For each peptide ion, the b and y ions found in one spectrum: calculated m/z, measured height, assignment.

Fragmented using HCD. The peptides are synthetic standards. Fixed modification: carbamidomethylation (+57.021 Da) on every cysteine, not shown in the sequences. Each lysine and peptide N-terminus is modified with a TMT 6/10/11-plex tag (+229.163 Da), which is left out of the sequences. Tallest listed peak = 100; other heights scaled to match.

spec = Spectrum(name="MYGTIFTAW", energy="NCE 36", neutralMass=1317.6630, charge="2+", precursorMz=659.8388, peaks={205.097: (32, "y1"), 276.134: (13, "y2"), 361.211: (11, "b1"), 524.274: (11, "b2"), 581.295: (12, "b3"), 682.343: (100, "b4"), 795.427: (82, "b5"), 942.496: (27, "b6"), 1043.543: (13, "b7"), 1114.580: (3, "b8")})

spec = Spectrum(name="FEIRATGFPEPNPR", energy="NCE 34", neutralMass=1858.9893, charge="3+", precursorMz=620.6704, peaks={175.119: (13, "y1"), 272.172: (20, "y2"), 355.185: (13, "y6 2+"), 386.215: (27, "y3"), 388.237: (20, "b4 2+"), 483.267: (87, "y4"), 506.281: (47, "b2"), 576.324: (27, "b8 2+"), 619.365: (7, "b3"), 624.851: (7, "b9 2+"), 677.865: (80, "y12 2+"), 689.372: (100, "b10 2+"), 709.363: (33, "y6"), 794.920: (40, "b12 2+")})

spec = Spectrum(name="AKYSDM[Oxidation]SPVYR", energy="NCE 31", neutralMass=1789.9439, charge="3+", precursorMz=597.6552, peaks={175.119: (38, "y1"), 301.207: (4, "b1"), 329.736: (12, "b2 2+"), 411.268: (8, "b3 2+"), 454.784: (8, "b4 2+"), 512.297: (100, "b5 2+"), 534.303: (17, "y4"), 585.815: (8, "b6 2+"), 621.336: (8, "y5"), 629.331: (25, "b7 2+"), 727.392: (29, "b9 2+"), 768.371: (17, "y6"), 808.923: (12, "b10 2+")})